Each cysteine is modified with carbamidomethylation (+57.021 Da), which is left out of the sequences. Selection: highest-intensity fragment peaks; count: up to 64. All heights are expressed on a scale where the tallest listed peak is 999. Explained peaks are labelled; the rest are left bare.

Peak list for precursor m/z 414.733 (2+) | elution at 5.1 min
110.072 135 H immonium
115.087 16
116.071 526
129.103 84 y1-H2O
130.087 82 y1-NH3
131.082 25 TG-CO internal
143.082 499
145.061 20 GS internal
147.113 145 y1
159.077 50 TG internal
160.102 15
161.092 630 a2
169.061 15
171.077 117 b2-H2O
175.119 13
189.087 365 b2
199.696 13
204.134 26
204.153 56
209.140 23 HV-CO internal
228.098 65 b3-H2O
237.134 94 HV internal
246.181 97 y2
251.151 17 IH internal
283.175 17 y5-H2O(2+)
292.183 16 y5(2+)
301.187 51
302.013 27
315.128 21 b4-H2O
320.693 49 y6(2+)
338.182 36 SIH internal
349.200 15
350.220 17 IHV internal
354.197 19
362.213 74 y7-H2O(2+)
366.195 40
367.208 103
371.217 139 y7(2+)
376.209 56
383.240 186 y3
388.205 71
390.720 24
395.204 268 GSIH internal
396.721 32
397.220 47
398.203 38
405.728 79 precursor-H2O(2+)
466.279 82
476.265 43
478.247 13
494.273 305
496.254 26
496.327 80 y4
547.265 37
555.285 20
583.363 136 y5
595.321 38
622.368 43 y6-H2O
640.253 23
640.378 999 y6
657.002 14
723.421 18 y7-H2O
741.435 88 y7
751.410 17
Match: STGSIHVK, confident
Modifications: none
Chemical formula: C35H61N11O12
Intensity explained: 64%
Backbone bonds with an ion: 7 of 7
Taxon: Homo sapiens
Observed mass: 827.451 Da
Residues whose order the peaks leave open: none

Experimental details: In terms of species, the sample is from Homo sapiens. The sample: run type: pooled QC; method: Q Exactive HF-X, label-free data-dependent acquisition, unfractionated. Digestion was done with trypsin. Fragmentation was carried out by HCD.